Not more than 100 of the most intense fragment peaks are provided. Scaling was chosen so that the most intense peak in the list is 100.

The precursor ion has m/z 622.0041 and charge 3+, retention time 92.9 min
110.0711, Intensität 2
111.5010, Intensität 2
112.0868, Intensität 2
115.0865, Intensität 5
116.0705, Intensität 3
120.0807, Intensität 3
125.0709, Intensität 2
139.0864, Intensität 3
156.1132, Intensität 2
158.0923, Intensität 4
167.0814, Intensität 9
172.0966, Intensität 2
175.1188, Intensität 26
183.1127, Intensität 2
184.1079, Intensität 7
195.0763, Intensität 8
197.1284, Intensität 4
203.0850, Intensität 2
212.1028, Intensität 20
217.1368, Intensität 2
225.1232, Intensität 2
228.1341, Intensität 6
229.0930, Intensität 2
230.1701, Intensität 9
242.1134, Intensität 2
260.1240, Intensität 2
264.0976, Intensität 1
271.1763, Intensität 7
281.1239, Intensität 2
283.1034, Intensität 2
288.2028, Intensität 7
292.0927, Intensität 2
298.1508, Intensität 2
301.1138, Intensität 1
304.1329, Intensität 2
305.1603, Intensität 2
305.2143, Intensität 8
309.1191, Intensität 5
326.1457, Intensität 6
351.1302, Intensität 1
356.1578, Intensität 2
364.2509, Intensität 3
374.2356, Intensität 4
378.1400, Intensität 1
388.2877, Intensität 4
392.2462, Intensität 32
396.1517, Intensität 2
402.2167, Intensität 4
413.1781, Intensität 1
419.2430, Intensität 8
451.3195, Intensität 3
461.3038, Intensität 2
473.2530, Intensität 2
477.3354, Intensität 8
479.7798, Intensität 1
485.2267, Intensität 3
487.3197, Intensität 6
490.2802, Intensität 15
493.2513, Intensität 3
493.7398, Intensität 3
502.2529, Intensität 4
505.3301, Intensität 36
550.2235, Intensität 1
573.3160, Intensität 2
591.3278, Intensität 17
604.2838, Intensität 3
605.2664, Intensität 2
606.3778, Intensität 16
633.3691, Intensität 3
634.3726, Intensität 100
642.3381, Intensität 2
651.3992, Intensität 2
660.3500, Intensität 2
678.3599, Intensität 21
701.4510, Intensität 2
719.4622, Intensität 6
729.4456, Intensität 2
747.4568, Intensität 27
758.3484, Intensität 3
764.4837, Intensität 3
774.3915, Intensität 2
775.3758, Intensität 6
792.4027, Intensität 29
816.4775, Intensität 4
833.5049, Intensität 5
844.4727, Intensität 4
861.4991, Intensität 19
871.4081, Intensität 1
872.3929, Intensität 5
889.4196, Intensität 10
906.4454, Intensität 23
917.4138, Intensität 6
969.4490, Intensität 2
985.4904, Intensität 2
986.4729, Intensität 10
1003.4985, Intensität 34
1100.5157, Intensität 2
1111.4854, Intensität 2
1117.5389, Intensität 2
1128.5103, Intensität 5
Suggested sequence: [TMTpro]-SLELNPNNSTAMLR (0.99)
PTMs: a TMTpro tag on the N-terminus
Chemical formula: C72[13C]7H135N21[15N]2O26S
Calculated monoisotopic mass: 1862.9845 Da
Error: +3.2 ppm
Bonds covered: 13 of 13
Precursor neutral mass: 1862.990 Da
Annotation:
634.3726 → b_3
505.3301 → b_2
1003.4985 → y_9
392.2462 → b_1
792.4027 → y_7
747.4568 → b_4
175.1188 → y_1
906.4454 → y_8
678.3599 → y_6
212.1028 → int(NP)
861.4991 → b_5
591.3278 → y_5
606.3778 → a_3
490.2802 → y_4
889.4196 → y_8-NH3
986.4729 → y_9-NH3
305.2143 → whole tag
419.2430 → y_3
477.3354 → a_2
288.2028 → y_2
184.1079 → int(NP-CO)
271.1763 → y_2-NH3
775.3758 → y_7-NH3
719.4622 → a_4
228.1341 → int(LN)
487.3197 → b_2-H2O
326.1457 → int(NPN)
833.5049 → a_5
158.0923 → y_1-NH3
844.4727 → b_5-NH3
502.2529 → y_9++
402.2167 → y_3-NH3
493.2513 → y_9-H2O++
493.7398 → y_9-NH3++
364.2509 → a_1
229.0930 → int(NN)
774.3915 → y_7-H2O
729.4456 → b_4-H2O
985.4904 → y_9-H2O
112.0868 → immonium R-NH3
1117.5389 → y_10
473.2530 → y_4-NH3
573.3160 → y_5-H2O
660.3500 → y_6-H2O
242.1134 → int(STA-H2O)
203.0850 → int(AM)
1100.5157 → y_10-NH3
260.1240 → int(STA)
304.1329 → int(TAM)
413.1781 → int(PNNS)

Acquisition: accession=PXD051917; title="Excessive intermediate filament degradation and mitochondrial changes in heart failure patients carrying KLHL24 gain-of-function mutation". The specimen is from Homo sapiens. Proteolytic enzyme: trypsin. Recorded with HCD fragmentation (instrument: Orbitrap Exploris 480).